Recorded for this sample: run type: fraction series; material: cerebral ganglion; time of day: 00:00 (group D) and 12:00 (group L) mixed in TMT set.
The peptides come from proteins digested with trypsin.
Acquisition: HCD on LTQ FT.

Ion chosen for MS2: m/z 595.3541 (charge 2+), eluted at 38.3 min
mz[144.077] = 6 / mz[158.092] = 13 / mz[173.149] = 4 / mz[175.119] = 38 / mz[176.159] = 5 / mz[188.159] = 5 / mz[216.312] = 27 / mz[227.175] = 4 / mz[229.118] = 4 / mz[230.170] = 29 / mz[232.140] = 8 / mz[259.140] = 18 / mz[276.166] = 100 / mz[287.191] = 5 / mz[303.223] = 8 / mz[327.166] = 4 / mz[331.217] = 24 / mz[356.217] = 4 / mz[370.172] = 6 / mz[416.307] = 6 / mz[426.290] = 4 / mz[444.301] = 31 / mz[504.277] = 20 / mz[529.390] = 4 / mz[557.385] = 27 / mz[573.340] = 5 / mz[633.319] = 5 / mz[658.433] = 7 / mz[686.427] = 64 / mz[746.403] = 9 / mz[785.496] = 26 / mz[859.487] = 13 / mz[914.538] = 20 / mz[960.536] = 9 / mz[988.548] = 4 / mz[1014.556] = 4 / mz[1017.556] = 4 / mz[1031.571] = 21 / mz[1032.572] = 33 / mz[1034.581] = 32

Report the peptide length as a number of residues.
Its length is 8 residues.

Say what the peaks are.
175.119: y1; 276.166: y2; 504.277: y4; 633.319: y5; 746.403: y6; 859.487: y7; 331.217: b1; 444.301: b2; 557.385: b3; 686.427: b4; 785.496: b5; 914.538: b6; 158.092: y1-NH3; 259.140: y2-NH3; 426.290: b2-H2O; 303.223: a1; 416.307: a2; 529.390: a3; 658.433: a4; 227.175: int(LI); 229.118: int(EV); 356.217: int(LIE); 230.170: whole tag

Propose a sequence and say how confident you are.
(tmt)-TLIEVETR, probability 99%

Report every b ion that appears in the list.
b1, b2, b3, b4, b5 and b6.

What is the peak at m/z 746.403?
At m/z 746.403: y6, corresponding to the last 6 residues (IEVETR), charge 1+.

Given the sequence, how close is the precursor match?
theoretical_mz=595.3531; error=+1.6 ppm.

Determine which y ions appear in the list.
y1, y2, y4, y5, y6 and y7.